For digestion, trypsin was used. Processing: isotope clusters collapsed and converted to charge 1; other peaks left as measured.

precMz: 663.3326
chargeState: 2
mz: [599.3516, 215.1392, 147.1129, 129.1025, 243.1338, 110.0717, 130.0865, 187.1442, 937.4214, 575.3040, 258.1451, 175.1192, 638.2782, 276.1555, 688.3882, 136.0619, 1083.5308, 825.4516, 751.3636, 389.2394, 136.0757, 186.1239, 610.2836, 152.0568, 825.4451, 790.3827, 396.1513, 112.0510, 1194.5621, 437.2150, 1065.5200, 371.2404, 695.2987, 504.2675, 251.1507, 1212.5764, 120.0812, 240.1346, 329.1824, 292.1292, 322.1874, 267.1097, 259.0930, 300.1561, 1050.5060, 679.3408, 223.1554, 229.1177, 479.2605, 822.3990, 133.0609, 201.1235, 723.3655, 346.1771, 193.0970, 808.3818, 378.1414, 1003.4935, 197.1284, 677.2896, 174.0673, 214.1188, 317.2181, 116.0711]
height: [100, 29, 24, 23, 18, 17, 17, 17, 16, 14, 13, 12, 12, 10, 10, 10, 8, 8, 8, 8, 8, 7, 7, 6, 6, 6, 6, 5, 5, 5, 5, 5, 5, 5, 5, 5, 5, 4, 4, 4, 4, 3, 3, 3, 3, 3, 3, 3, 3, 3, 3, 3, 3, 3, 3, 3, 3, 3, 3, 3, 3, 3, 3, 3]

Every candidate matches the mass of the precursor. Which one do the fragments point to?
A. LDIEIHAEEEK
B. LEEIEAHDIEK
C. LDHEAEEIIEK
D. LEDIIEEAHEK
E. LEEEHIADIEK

E, sequence LEEEHIADIEK.

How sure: 99%
Annotation: 215.1392 [a2] | 147.1129 [y1] | 129.1025 [y1-H2O] | 243.1338 [b2] | 110.0717 [immonium H] | 130.0865 [y1-NH3] | 937.4214 [b8] | 575.3040 [y5] | 258.1451 [y2-H2O] | 638.2782 [b5] | 276.1555 [y2] | 688.3882 [y6] | 1083.5308 [y9] | 751.3636 [b6] | 389.2394 [y3] | 610.2836 [a5] | 825.4451 [y7] | 396.1513 [int. EEH] | 1194.5621 [y10-H2O] | 437.2150 [int. HIAD] | 1065.5200 [y9-H2O] | 504.2675 [y4] | 251.1507 [int. HI] | 1212.5764 [y10] | 322.1874 [int. HIA] | 267.1097 [int. EH] | 259.0930 [int. EE] | 300.1561 [int. IAD] | 1050.5060 [b9] | 223.1554 [int. HI-CO] | 229.1177 [int. DI] | 822.3990 [b7] | 201.1235 [int. DI-CO] | 723.3655 [a6] | 378.1414 [int. EEH-H2O]